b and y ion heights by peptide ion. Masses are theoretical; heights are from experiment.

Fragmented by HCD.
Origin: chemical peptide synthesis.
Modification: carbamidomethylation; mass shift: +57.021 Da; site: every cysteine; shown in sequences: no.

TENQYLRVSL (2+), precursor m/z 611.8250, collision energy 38
132.1019,3401 (y1)
219.1339,2300 (y2)
231.0975,5097 (b2)
474.3035,4899 (y4)
587.3875,6000 (y5)
750.4509,9999 (y6)
878.5094,4799 (y7)
905.4476,1800 (b7)
992.5524,9901 (y8)

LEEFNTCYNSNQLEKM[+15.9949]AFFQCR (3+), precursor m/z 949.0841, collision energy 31
175.1190,2199 (y1)
243.1339,9999 (b2)
335.1496,1700 (y2)
372.1765,4499 (b3)
463.2082,1600 (y3)
610.2766,1999 (y4)
757.3450,2400 (y5)
794.3740,1600 (y12^2+)
828.3821,2500 (y6)
837.8900,2400 (y13^2+)
894.3662,1400 (b7)
894.9114,2800 (y14^2+)
975.4175,1200 (y7)
976.4431,3798 (y15^2+)
1056.4584,4299 (y16^2+)
1103.5125,1999 (y8)
1106.9823,5297 (y17^2+)
1164.0038,4099 (y18^2+)
1232.5551,1400 (y9)
1237.5380,3999 (y19^2+)
1302.0592,3000 (y20^2+)

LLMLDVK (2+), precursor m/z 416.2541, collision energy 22
147.1128,100 (y1)
227.1754,2900 (b2)
246.1812,1300 (y2)
303.1700,100 (y5^2+)
358.2159,200 (b3)
359.7120,200 (y6^2+)
361.2082,200 (y3)
474.2922,900 (y4)
586.3269,200 (b5)
605.3327,9999 (y5)
718.4167,2300 (y6)

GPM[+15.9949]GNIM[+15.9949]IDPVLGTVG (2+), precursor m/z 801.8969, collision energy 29
175.1077,2800 (y2)
276.1554,500 (y3)
302.1169,300 (b3)
333.1768,600 (y4)
359.1384,400 (b4)
446.2609,800 (y5)
473.1813,1000 (b5)
586.2654,1700 (b6)
642.3821,800 (y7)
733.3008,1200 (b7)
846.3848,2400 (b8)
961.4117,7001 (b9)
1157.5330,9999 (b11)
1270.6171,1800 (b12)
1327.6384,700 (b13)
1428.6862,400 (b14)